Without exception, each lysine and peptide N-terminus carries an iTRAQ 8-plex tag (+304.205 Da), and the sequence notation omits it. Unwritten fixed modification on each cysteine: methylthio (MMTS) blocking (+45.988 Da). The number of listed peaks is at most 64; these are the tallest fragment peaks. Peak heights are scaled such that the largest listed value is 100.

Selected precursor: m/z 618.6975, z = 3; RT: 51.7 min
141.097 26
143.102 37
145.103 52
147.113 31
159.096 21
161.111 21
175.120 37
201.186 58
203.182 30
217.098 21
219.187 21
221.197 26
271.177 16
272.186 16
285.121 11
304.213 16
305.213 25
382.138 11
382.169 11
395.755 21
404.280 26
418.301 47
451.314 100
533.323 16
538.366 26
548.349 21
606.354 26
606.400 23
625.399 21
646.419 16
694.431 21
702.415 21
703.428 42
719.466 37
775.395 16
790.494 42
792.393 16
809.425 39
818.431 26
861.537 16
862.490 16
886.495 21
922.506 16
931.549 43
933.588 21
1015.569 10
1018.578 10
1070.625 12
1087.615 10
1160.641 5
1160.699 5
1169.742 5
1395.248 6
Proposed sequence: LTSLAAALDENK
Posterior probability: 99%
Other candidates: none found
PTMs: only the fixed ones
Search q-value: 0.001
Taxon: Homo sapiens
Observed mass: 1853.071 Da
Residues the ladder does not order: T2-L4, E10-N11
Assigned peaks: y1 = 451.314, b1 = 418.301, b5 = 790.494, y4 = 809.425, b4 = 719.466, tag ion = 305.213, y5 = 922.506, y4-NH3 = 792.393, b6 = 861.537, b9 = 1160.699

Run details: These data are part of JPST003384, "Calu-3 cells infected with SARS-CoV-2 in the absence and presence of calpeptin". Species: Homo sapiens. The sample: strain: Calu-3; material: cells. The enzyme used for digestion was trypsin. The measurements were made on TripleTOF 5600.